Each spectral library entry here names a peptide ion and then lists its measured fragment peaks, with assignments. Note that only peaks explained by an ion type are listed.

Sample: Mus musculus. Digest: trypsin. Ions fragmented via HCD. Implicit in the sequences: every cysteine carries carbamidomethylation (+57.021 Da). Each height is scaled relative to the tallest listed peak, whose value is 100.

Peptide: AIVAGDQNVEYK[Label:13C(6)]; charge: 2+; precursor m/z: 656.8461
101.0715: 3 = imm. Q,
129.0660: 2 = internal AG,
135.1224: 6 = y1-H2O+,
136.0758: 4 = imm. Y,
136.1065: 5 = y1-NH3+,
143.1180: 18 = internal VA-CO,
153.1331: 10 = y1+,
157.1337: 100 = a2+,
171.1129: 12 = internal VA,
173.0558: 2 = internal GD,
185.1286: 91 = b2+,
185.1651: 4 = internal IV-CO,
186.1237: 2 = internal NV-CO,
213.1601: 2 = internal IV,
214.1186: 4 = internal NV,
228.1345: 2 = internal VAG,
243.1089: 3 = internal QN,
244.0929: 7 = internal DQ,
284.1969: 22 = b3+,
301.1146: 3 = internal GDQ,
316.1963: 17 = y2+,
325.1502: 4 = internal NVE-H2O,
342.1775: 3 = internal QNV,
343.1610: 5 = internal NVE,
358.1358: 3 = internal DQN,
372.1516: 3 = internal AGDQ,
415.1567: 5 = internal GDQN,
427.2283: 13 = y3-H2O+,
445.2385: 10 = y3+,
457.2044: 2 = internal DQNV,
471.2191: 2 = y8-NH3++,
544.3076: 9 = y4+,
769.3820: 7 = b8+,
786.4087: 8 = y6+,
901.4368: 4 = y7+,
958.4572: 29 = y8+,
1029.4948: 29 = y9+,
1128.5632: 9 = y10+
ID confidence: 99%

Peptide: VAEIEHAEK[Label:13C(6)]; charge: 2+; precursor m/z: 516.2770
102.0555: 17 = imm. E,
110.0716: 42 = imm. H,
135.1225: 34 = y1-H2O+,
136.1064: 26 = y1-NH3+,
143.1180: 100 = a2+,
153.1330: 32 = y1+,
171.1129: 67 = b2+,
264.1642: 8 = y2-H2O+,
300.1552: 18 = b3+,
320.1352: 13 = internal EHA-H2O,
338.1464: 22 = internal EHA,
353.2130: 19 = y3+,
380.1922: 9 = internal IEH,
422.2184: 16 = y7-H2O++,
466.7424: 9 = y8++,
467.1889: 11 = internal EHAE,
490.2710: 41 = y4+,
509.2350: 10 = internal EIEH,
619.3147: 27 = y5+,
732.3969: 31 = y6+,
843.4263: 11 = y7-H2O+,
861.4407: 31 = y7+,
932.4781: 31 = y8+
ID confidence: 99%

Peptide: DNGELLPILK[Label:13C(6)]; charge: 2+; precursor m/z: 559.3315
135.1224: 10 = y1-H2O+,
136.1062: 8 = y1-NH3+,
153.1331: 32 = y1+,
183.1494: 33 = internal LP-CO,
202.0825: 8 = a2+,
211.1442: 40 = internal LP,
212.0659: 9 = b2-H2O+,
230.0774: 35 = b2+,
266.2171: 48 = y2+,
287.0987: 10 = b3+,
300.1552: 8 = internal GEL,
324.2281: 38 = internal LLP,
399.1158: 10 = b4-NH3+,
476.3539: 100 = y4+,
589.4374: 35 = y5+,
702.5191: 29 = y6+
ID confidence: 99%